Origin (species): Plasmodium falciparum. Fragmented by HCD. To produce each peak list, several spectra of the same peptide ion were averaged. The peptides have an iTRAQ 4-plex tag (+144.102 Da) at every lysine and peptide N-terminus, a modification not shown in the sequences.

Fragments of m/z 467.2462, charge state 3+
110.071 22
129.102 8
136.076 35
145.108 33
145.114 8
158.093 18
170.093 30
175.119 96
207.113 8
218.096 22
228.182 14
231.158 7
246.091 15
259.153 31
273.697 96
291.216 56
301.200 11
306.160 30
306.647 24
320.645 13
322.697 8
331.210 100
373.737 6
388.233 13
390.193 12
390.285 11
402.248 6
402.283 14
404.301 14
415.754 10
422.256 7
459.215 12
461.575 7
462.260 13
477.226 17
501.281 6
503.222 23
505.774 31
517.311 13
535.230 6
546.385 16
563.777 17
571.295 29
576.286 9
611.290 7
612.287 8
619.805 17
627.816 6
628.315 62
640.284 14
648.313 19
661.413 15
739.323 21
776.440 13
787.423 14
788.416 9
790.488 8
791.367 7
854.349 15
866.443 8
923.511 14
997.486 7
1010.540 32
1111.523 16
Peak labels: tag ion = 145.108 | y1-NH3 = 158.093 | y1 = 175.119 | a1 = 231.158 | b1 = 259.153 | y3^2+ = 273.697 | y4-NH3^2+ = 322.697 | y4^2+ = 331.210 | int(DK) = 388.233 | b2 = 390.193 | b3-H2O = 459.215 | precursor-NH3^3+ = 461.575 | y6^2+ = 462.260 | b3 = 477.226 | y7^2+ = 505.774 | y3 = 546.385 | b7^2+ = 563.777 | y8^2+ = 571.295 | y4 = 661.413 | b5 = 739.323 | y5 = 776.440 | b6 = 854.349 | y6 = 923.511 | y7 = 1010.540
Rank 1: NMSFDDKVR
Posterior probability: 0.99
Bonds covered: 8 of 8